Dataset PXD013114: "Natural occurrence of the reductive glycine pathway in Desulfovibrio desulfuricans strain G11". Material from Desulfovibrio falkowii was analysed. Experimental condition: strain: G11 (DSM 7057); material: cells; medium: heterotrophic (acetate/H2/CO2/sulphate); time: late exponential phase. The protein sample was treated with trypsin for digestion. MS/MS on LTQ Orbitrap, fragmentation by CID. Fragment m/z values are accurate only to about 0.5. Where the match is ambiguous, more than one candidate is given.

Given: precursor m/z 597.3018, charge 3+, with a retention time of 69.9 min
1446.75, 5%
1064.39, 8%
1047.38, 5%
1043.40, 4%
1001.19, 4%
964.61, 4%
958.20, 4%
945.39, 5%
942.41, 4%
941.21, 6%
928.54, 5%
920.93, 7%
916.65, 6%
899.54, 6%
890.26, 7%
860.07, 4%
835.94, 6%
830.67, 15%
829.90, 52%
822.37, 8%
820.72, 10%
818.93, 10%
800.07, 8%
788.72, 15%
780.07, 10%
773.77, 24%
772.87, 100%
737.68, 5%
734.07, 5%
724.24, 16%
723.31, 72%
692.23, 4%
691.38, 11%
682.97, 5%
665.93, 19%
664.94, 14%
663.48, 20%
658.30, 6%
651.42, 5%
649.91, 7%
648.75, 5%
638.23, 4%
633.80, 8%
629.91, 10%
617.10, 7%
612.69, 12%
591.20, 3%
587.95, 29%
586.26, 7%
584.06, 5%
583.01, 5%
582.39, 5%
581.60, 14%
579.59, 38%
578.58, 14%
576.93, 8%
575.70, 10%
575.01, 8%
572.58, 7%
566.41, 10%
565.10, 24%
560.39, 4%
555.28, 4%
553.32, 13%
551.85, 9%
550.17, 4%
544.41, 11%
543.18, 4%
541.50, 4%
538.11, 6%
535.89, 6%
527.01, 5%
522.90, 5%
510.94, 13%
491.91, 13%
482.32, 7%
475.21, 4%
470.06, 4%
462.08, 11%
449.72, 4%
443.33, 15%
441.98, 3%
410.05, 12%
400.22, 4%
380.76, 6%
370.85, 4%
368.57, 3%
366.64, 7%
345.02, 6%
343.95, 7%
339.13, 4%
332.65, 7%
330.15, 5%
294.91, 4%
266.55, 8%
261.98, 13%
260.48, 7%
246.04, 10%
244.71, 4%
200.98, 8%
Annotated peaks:
410.05  y7++
544.41  y10++ +PAT
665.93  y12++ +EN
772.87  y14++ +VD
829.90  y15++ +N
246.04  b2+ +MN
649.91  b12++
723.31  b13++ or y13++
Peptide candidates:
- MNVDENPATPTKFGIR: 99%
Chemical formula: C77H124N22O25S
Calculated monoisotopic mass: 1788.8829 Da
Intensity explained: 27%
Bonds covered: 6 of 15
From protein: Thioredoxin (trxA, A0ABQ0E867)
Residues: 56-71
Precursor neutral mass: 1788.884 Da
Residues the ladder does not order: V3-D4, E5-N6, P7-T9, P10-K12, F13-R16